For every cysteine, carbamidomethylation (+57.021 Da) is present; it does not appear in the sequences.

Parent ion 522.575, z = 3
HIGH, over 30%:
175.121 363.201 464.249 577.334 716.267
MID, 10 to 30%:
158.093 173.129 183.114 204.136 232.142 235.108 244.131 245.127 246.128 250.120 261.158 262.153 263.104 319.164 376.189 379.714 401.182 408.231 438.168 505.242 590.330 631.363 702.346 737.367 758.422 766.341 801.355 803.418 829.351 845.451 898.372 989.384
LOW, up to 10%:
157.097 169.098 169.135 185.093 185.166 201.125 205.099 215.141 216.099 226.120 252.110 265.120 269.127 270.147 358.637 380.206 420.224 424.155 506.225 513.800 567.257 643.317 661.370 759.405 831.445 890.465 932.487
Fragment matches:
158.093 y(1)-NH3
175.121 y(1)
215.141 internal IT
245.127 y(2)-NH3
252.110 internal NH
262.153 y(2)
265.120 a(2)
358.637 b(6)^2+
363.201 y(3)
464.249 y(4)
577.334 y(5)
716.267 b(6)
737.367 y(6)
801.355 a(7)
829.351 b(7)
989.384 b(8)
Proposed sequence: YENHGDICITTSR (confidence 99%)
Elemental formula: C64H100N20O24S
Calculated monoisotopic mass: 1564.6940 Da
Bonds covered: 7 of 12
Residues the ladder does not order: Y1-D6

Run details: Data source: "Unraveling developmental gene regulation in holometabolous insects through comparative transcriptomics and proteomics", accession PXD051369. The origin of the sample is Bombyx mori. Sample details: material: whole animal; time: egg, freshly laid (white); stage: egg. Enzymatic digestion was performed using trypsin. Acquisition: HCD on Orbitrap Exploris 480.